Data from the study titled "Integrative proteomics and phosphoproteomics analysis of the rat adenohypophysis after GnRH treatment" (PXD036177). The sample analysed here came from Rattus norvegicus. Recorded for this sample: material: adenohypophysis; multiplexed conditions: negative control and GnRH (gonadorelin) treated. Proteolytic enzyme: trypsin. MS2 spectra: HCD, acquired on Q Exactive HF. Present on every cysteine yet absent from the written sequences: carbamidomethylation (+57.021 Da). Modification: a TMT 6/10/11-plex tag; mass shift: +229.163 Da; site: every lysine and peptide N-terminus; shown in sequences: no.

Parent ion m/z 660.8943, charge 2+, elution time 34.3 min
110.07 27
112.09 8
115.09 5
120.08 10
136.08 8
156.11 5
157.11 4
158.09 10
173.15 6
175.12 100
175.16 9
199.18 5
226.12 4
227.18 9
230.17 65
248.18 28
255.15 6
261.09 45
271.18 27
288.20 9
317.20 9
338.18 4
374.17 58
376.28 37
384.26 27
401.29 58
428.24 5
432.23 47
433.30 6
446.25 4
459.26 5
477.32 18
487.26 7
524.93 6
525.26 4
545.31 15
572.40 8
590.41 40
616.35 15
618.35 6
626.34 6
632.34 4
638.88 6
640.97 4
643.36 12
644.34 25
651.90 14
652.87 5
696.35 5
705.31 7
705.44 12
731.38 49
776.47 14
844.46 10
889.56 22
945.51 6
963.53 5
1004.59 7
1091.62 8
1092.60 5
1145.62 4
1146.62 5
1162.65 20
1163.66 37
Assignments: 230.17 [intact tag], 731.38 [b5], 432.23 [b2], 590.41 [y3], 376.28 [y1], 889.56 [y6], 477.32 [y2], 545.31 [b3], 616.35 [b4], 776.47 [y5], 705.44 [y4], 844.46 [b6], 317.20 [b1], 572.40 [y3-H2O], 1004.59 [y7], 945.51 [b7]
Likeliest peptide: SDLADITK
Assignment confidence: very strong, 99%
Modifications: only the fixed ones | Chemical formula: C52[13C]8H103N11[15N]2O19 | Monoisotopic mass: 1319.7702 Da | Mass error: +2.9 ppm | Explained intensity: 35% | Protein's organism: Rattus norvegicus | Neutral mass: 1319.774 Da